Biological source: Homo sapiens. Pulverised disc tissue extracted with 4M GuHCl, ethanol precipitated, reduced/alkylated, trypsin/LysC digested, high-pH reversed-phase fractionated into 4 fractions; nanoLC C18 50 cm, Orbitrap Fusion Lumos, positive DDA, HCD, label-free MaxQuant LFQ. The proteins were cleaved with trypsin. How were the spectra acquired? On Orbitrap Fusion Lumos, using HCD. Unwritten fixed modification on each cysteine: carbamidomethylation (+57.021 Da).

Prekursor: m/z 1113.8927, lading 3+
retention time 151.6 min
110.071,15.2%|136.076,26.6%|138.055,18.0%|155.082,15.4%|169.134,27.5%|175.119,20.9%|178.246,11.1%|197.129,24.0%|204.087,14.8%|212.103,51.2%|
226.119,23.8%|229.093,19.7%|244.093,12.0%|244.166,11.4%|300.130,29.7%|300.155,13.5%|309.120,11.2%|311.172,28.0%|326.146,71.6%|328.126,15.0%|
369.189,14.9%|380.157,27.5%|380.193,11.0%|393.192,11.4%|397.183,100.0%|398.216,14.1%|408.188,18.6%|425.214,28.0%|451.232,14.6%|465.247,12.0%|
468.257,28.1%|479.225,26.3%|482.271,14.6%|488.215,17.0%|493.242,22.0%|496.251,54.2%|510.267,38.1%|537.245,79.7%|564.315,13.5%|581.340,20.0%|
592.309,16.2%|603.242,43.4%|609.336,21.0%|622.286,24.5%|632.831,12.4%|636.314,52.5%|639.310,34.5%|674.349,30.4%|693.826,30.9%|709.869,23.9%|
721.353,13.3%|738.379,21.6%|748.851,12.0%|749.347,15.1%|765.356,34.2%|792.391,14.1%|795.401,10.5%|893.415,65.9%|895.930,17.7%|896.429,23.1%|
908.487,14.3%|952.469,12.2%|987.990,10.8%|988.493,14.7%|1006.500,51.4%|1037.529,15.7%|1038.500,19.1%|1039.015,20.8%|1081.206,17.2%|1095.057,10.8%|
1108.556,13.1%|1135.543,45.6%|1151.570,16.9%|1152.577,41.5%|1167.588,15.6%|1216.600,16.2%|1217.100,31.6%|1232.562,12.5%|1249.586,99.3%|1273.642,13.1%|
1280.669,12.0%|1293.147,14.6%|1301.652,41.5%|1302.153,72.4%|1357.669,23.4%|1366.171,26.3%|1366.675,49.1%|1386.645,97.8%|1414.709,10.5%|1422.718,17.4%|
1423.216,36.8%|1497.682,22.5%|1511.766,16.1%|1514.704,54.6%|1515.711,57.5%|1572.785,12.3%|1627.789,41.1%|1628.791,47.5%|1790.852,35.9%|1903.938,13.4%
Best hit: VPNNALEGLENLTALYLQHNEIQEVGSSMR
Confidence in the match: 0.99
Modifications: none
Formula: C143H231N41O49S
Calculated mass: 3338.6565 Da
Precursor mass error: -0.1 ppm
Matched intensity: 78%
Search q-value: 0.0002
Source protein: Fibromodulin (FMOD, Q06828)
Residues: 191-220
Taxon: Homo sapiens
Measured neutral mass: 3338.656 Da
Ions assigned:
- 110.071: imm H
- 136.076: imm Y
- 169.134: a2
- 175.119: y1
- 197.129: b2
- 212.103: PN internal
- 229.093: NN internal
- 244.093: EN internal
- 300.130: NNA internal
- 300.155: LEG internal
- 311.172: b3
- 326.146: PNN internal
- 393.192: y3
- 397.183: PNNA internal
- 408.188: b4-NH3
- 425.214: b4
- 468.257: a5
- 479.225: b5-NH3
- 496.251: b5
- 510.267: PNNAL internal
- 537.245: y5
- 581.340: a6
- 592.309: b6-NH3
- 609.336: b6
- 636.314: y6
- 639.310: PNNALE internal
- 693.826: y12²⁺
- 721.353: b7-NH3
- 738.379: b7
- 748.851: y13-H2O²⁺
- 749.347: y13-NH3²⁺
- 765.356: y7
- 795.401: b8
- 893.415: y8
- 895.930: y15²⁺
- 896.429: y15²⁺+i
- 908.487: b9
- 952.469: y16²⁺
- 987.990: y17²⁺
- 988.493: y9-H2O
- 1006.500: y9
- 1037.529: b10
- 1095.057: y19²⁺
- 1135.543: y10
- 1151.570: b11
- 1167.588: b21²⁺
- 1216.600: y21²⁺
- 1217.100: y21²⁺+i
- 1232.562: y11-NH3
- 1249.586: y11
- 1293.147: y23-NH3²⁺
- 1301.652: y23²⁺
- 1302.153: y23²⁺+i
- 1357.669: y24-NH3²⁺
- 1366.171: y24²⁺
- 1366.675: y24²⁺+i
- 1386.645: y12
- 1422.718: y25²⁺
- 1423.216: y25²⁺+i
- 1497.682: y13-NH3
- 1514.704: y13
- 1515.711: y13+i
- 1627.789: y14
- 1628.791: y14+i
- 1790.852: y15
- 1903.938: y16